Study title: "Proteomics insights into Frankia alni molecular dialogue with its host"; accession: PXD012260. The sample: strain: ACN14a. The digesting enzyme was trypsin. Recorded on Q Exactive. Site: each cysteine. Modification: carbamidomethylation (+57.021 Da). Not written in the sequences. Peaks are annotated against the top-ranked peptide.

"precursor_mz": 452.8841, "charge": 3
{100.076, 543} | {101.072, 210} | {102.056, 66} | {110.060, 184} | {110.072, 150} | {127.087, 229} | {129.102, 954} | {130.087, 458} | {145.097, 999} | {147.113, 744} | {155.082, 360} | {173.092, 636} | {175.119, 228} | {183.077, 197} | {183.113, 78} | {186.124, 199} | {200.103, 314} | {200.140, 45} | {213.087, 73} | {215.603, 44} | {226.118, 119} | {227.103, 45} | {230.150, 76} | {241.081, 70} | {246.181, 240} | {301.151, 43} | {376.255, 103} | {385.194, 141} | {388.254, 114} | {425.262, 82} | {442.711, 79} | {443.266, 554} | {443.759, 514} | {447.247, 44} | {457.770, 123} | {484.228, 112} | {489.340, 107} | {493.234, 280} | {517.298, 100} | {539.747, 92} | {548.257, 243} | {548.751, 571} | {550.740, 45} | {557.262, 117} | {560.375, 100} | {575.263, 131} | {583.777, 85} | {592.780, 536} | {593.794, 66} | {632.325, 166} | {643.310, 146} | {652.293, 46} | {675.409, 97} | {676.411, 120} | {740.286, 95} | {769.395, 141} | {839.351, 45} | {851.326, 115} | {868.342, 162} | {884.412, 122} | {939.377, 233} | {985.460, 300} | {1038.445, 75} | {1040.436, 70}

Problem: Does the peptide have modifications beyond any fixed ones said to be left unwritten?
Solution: No modification to report.

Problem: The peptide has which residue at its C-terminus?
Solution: K, lysine.

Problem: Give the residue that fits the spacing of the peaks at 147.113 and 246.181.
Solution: The gap comes to 99.068. The residue that fits is valine (V), residue mass 99.068.

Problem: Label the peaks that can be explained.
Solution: immonium Q = 101.07; immonium E = 102.06; immonium H = 110.07; y1-H2O = 129.10; y1-NH3 = 130.09; a2 = 145.10; y1 = 147.11; b2-H2O = 155.08; b2 = 173.09; internal AQ = 200.10; b3-H2O = 226.12; y2 = 246.18; internal TAQ = 301.15; y7 2+ = 385.19; y4 = 388.25; y8 2+ = 442.71; y9-H2O 2+ = 484.23; y9 2+ = 493.23; y5 = 517.30; y10-H2O 2+ = 548.26; y10-NH3 2+ = 548.75; y10 2+ = 557.26; y11-H2O 2+ = 583.78; y11 2+ = 592.78; y6 = 632.33; y12 2+ = 643.31; y8 = 884.41; y9 = 985.46; b10 = 1040.44

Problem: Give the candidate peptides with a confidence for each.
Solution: ATAQTDHDEAAVK, secure